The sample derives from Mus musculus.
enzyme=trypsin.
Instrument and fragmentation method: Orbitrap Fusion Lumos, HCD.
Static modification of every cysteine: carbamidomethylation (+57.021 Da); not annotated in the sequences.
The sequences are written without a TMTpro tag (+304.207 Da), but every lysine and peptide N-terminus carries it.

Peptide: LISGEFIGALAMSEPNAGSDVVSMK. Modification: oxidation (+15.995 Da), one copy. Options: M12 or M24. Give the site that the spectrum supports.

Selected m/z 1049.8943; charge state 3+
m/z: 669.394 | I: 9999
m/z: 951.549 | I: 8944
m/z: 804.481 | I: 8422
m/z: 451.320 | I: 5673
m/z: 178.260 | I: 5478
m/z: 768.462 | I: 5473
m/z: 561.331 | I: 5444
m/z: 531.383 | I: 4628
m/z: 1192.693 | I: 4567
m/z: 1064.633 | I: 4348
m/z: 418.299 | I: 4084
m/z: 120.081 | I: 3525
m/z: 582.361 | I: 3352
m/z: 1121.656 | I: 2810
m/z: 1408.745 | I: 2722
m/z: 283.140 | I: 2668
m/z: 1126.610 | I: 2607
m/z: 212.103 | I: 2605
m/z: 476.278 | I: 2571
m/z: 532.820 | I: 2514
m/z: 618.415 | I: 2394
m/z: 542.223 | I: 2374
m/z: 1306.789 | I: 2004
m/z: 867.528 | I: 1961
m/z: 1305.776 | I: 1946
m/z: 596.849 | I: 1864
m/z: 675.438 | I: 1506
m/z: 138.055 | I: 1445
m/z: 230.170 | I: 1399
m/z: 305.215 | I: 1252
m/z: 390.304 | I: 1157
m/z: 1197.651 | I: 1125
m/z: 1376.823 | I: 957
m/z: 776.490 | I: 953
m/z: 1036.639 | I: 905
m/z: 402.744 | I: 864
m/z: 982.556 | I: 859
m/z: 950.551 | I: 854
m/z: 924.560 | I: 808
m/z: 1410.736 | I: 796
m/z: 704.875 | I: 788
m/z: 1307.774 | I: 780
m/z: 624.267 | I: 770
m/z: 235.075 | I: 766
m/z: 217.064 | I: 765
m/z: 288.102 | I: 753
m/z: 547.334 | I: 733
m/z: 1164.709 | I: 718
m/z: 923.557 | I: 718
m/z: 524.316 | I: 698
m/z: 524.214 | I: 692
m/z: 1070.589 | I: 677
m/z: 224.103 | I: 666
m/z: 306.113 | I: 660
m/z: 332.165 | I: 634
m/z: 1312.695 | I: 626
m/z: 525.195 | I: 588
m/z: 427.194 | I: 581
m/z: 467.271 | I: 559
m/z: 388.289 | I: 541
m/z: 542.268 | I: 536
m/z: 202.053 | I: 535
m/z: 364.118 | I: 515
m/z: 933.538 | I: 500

Placement on M12 fits y2 at 582.361, y3 at 669.394 and y4 at 768.462; placement on M24 does not. The site of modification is M12; the peptide is LISGEFIGALAM[+15.9949]SEPNAGSDVVSMK.

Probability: 99%
Annotated peaks: 451.32 y1, 582.36 y2, 669.39 y3, 768.46 y4, 867.53 y5, 982.56 y6, 1126.61 y8, 1197.65 y9, 1408.75 y11, 704.88 y11²⁺, 418.30 b1, 531.38 b2, 618.42 b3, 675.44 b4, 804.48 b5, 951.55 b6, 1064.63 b7, 1121.66 b8, 1192.69 b9, 1305.78 b10, 1376.82 b11, 933.54 b6-H2O, 390.30 a1, 776.49 a5, 923.56 a6, 1036.64 a7, 212.10 int. PN, 217.06 int. M[+15.9949]S-H2O, 235.08 int. M[+15.9949]S, 283.14 int. PNA, 288.10 int. AM[+15.9949]S-H2O, 306.11 int. AM[+15.9949]S, 332.17 int. LAM[+15.9949], 364.12 int. M[+15.9949]SE, 427.19 int. PNAGS, 542.22 int. PNAGSD, 120.08 imm(F), 305.22 intact tag, 924.56 a6 M+1, 1306.79 b10 M+1